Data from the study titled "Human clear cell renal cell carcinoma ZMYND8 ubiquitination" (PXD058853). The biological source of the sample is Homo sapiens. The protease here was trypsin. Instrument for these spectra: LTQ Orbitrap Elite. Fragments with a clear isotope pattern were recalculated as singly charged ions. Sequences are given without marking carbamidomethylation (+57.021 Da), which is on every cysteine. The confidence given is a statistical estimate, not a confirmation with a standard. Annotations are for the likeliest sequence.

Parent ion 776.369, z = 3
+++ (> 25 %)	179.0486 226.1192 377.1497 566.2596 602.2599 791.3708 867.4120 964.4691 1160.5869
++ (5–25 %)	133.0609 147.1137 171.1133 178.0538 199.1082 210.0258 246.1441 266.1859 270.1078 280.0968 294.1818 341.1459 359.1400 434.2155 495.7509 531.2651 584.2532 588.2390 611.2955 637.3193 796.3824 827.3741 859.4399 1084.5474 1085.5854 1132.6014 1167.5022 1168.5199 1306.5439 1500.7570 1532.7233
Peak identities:
377.1497 y3
867.4120 b9
964.4691 b10
1160.5869 b12
602.2599 y5
566.2596 internal PGDAPQ
226.1192 internal PQ
179.0486 y1
1167.5022 y11
341.1459 internal PGDA
294.1818 internal PPV
199.1082 internal PT
531.2651 b11^2
280.0968 y2
827.3741 y7
796.3824 b8
171.1133 internal LG
584.2532 y5-H2O
434.2155 b9^2
359.1400 y3-H2O
1132.6014 a12
270.1078 internal PGD
611.2955 b5
Matches:
#1 MQTHLGGAAPPVPGDAPQPQPTC, 0.99
Modified residues: only the fixed ones | Calculated monoisotopic mass: 2326.0834 Da | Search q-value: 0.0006 | Species: Homo sapiens | Neutral mass: 2326.085 Da